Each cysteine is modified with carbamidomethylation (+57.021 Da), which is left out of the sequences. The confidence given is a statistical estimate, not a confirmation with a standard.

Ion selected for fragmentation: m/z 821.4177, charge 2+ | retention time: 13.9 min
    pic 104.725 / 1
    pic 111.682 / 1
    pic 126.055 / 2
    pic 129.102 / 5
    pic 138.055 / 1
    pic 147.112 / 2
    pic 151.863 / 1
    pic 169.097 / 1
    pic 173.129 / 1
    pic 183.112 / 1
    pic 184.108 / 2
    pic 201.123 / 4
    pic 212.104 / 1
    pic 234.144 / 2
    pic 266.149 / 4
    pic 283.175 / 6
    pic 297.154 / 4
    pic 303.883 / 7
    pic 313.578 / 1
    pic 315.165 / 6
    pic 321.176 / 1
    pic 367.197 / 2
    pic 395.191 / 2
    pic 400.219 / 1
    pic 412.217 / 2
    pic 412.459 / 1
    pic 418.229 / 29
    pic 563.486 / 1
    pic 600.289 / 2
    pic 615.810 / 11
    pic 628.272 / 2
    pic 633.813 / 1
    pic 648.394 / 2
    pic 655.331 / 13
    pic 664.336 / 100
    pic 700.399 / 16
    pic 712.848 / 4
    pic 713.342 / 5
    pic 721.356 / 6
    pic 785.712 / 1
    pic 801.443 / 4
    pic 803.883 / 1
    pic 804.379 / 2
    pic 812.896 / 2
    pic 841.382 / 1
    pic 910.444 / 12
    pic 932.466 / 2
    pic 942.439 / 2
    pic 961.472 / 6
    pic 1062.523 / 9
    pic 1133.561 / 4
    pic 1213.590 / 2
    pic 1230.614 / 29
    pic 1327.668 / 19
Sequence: LSNPPATCTPGKPSSK
Est. probability: 0.99
Molecular formula: C69H116N20O24S; Calculated monoisotopic mass: 1640.8192 Da; Precursor error: +1.0 ppm; Protein match: Transmembrane anterior posterior transformation protein 1 homolog (TAPT1, Q6NXT6); Location: 467-482; Observed mass: 1640.821 Da
Peak identities: 664.336 is y13++, 418.229 is y4, 1230.614 is y12, 1327.668 is y13, 700.399 is y7, 655.331 is y13-H2O++, 615.810 is y12++, 1062.523 is y10, 961.472 is y9, 721.356 is y14++, 315.165 is b3, 283.175 is int. PGK, 129.102 is y1-H2O, 297.154 is b3-H2O, 266.149 is int. PPA, 801.443 is y8, 1133.561 is y11, 712.848 is y14-NH3++, 201.123 is b2, 395.191 is b4-NH3, 412.217 is b4, 234.144 is y2, 628.272 is int. PPATCT, 184.108 is int. NP-CO, 812.896 is precursor-NH3++, 367.197 is int. PPAT, 1213.590 is y12-NH3, 147.112 is y1, 942.439 is b9, 169.097 is int. PA, 321.176 is y3, 212.104 is int. NP, 400.219 is y4-H2O, 173.129 is a2, 841.382 is b8, 183.112 is b2-H2O

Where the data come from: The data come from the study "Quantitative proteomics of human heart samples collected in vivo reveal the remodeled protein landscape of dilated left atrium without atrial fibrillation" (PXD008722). Source organism: Homo sapiens. Recorded for this sample: material: right atrium biopsy; clinical group: mitral valve regurgitation; fraction: 5. The proteins had been digested by trypsin. The instrument in this experiment was Q Exactive; ions were fragmented by HCD.